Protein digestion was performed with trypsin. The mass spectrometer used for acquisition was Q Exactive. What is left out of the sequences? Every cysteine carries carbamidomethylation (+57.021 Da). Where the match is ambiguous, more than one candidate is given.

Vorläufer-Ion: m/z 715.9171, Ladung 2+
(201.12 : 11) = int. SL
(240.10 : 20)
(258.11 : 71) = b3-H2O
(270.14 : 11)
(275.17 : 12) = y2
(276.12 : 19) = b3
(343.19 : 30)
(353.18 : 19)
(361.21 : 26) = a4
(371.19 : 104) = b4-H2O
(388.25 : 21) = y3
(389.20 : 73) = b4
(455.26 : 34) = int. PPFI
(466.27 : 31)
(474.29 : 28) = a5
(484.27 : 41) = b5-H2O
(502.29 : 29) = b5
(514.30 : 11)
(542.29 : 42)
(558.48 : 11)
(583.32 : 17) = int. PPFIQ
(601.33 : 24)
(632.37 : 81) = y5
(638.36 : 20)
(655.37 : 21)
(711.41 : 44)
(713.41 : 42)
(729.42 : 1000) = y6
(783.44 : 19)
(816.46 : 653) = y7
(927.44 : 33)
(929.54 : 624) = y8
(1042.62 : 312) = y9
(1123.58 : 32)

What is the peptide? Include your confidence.
TSSLIISPPFIQK (99%)

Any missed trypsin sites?
It has none.

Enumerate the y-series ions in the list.
y2, y3, y5, y6, y7, y8 and y9.

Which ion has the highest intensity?
That peak, m/z 729.42, is y6: the last 6 residues (PPFIQK), charge 1+.